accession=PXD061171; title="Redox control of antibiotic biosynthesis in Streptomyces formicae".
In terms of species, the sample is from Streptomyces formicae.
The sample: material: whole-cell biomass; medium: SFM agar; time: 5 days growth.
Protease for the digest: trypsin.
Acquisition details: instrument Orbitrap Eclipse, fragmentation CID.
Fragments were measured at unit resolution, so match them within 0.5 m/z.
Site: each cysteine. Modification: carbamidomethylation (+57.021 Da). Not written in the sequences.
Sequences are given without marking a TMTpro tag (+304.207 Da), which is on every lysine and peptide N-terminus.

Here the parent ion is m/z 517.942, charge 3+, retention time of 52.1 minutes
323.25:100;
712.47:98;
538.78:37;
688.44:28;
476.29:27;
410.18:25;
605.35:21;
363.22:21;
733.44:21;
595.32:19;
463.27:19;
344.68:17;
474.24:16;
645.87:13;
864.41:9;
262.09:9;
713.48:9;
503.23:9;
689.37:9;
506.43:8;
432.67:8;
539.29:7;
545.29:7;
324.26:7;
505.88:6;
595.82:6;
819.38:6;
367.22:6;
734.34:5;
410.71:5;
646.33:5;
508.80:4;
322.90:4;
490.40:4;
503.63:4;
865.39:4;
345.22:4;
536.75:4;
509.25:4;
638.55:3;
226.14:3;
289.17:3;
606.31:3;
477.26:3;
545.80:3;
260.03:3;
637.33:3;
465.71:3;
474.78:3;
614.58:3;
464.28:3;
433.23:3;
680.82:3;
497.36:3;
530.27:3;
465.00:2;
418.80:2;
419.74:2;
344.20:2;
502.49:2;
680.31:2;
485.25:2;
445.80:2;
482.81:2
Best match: SAPQMQEITSR (almost certain, 99%)
Elemental formula: C58[13C]7H111N17[15N]2O22S
Intensity explained: 49%
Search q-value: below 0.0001
Assigned peaks:
323.25:100 (?);
712.47:98 (?);
538.78:37 (b7(2+));
688.44:28 (b4);
476.29:27 (y4);
410.18:25 (b5(2+));
605.35:21 (y5);
363.22:21 (y3);
733.44:21 (y6);
595.32:19 (b8(2+));
463.27:19 (b2);
344.68:17 (b4(2+));
474.24:16 (b6(2+));
645.87:13 (b9(2+));
864.41:9 (y7);
262.09:9 (y2);
713.48:9 (?);
503.23:9 (?);
689.37:9 (?);
506.43:8 (?);
432.67:8 (y7(2+));
539.29:7 (?);
545.29:7 (y9(2+));
324.26:7 (?);
505.88:6 (?);
595.82:6 (?);
819.38:6 (b5);
367.22:6 (y6(2+));
734.34:5 (y6+i);
410.71:5 (?);
646.33:5 (?);
508.80:4 (?);
322.90:4 (?);
490.40:4 (?);
503.63:4 (?);
865.39:4 (y7+i);
345.22:4 (y3-H2O);
536.75:4 (?);
509.25:4 (?);
638.55:3 (?);
226.14:3 (?);
289.17:3 (?);
606.31:3 (y5+i);
477.26:3 (y4+i);
545.80:3 (?);
260.03:3 (?);
637.33:3 (?);
465.71:3 (?);
474.78:3 (?);
614.58:3 (?);
464.28:3 (b2+i);
433.23:3 (?);
680.82:3 (?);
497.36:3 (?);
530.27:3 (?);
465.00:2 (?);
418.80:2 (?);
419.74:2 (?);
344.20:2 (?);
502.49:2 (?);
680.31:2 (?);
485.25:2 (?);
445.80:2 (?);
482.81:2 (?)